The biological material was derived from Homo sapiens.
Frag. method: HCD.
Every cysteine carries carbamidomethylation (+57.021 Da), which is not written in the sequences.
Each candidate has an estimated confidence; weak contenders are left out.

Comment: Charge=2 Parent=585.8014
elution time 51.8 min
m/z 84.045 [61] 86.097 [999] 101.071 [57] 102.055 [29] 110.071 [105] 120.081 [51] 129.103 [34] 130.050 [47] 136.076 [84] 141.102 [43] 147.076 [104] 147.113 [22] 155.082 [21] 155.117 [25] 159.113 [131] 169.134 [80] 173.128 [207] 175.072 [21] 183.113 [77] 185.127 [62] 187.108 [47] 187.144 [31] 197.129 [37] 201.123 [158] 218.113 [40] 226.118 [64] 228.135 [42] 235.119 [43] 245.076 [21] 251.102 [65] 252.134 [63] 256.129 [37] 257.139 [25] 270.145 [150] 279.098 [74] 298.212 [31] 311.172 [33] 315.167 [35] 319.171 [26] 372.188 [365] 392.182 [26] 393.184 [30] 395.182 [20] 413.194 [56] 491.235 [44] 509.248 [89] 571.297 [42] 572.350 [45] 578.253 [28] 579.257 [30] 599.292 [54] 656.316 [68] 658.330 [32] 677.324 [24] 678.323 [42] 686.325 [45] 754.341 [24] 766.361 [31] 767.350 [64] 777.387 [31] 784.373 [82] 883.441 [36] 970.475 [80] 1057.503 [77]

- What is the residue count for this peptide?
  11 residues in total.

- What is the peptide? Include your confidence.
  ISSVQFHPGAQ
Assignment confidence: 99%

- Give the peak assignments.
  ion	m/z
Q-NH3 immonium	84.045
L/I immonium	86.097
Q immonium	101.071
H immonium	110.071
F immonium	120.081
y1-NH3	130.050
y1	147.076
PG internal	155.082
SV-CO internal	159.113
a2	173.128
SS internal	175.072
b2-H2O	183.113
SV internal	187.108
b2	201.123
y2	218.113
PGA internal	226.118
VQ internal	228.135
HP internal	235.119
b3-H2O	270.145
SVQ internal	315.167
y4	372.188
QFH internal	413.194
y5	509.248
y6	656.316
y7-NH3	767.350
y7	784.373
y8	883.441
y9	970.475
y10	1057.503

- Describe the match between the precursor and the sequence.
  Referenced to the computed m/z of 585.7987, the error is +4.5 ppm.

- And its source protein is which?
  U3 small nucleolar RNA-associated protein 18 homolog (UTP18, Q9Y5J1), residues 254 to 264.

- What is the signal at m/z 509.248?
  The ion at m/z 509.248 is y5, corresponding to the last 5 residues (HPGAQ), charge 1+.